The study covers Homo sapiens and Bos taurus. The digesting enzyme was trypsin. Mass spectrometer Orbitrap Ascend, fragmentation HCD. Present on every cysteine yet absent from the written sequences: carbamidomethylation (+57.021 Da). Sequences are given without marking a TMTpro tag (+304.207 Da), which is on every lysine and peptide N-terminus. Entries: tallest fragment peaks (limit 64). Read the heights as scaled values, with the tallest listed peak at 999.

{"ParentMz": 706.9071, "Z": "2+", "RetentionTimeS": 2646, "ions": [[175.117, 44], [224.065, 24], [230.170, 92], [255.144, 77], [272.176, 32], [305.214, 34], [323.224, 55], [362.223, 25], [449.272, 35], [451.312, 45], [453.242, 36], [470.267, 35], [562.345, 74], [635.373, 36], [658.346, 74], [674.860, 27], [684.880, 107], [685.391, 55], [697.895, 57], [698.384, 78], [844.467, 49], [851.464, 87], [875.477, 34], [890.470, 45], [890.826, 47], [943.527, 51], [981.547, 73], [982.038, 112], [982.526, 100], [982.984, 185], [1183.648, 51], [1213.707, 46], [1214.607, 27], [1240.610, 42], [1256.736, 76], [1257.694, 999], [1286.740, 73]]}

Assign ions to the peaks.
y1 +R = 175.12; y4 +PTP = 470.27; y8 = 851.46; b3 +GSL = 562.35; y2-17 = 255.14; y4-17 = 453.24; p-18(2+) = 697.90

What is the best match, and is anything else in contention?
GSLPANVPTPR (very high)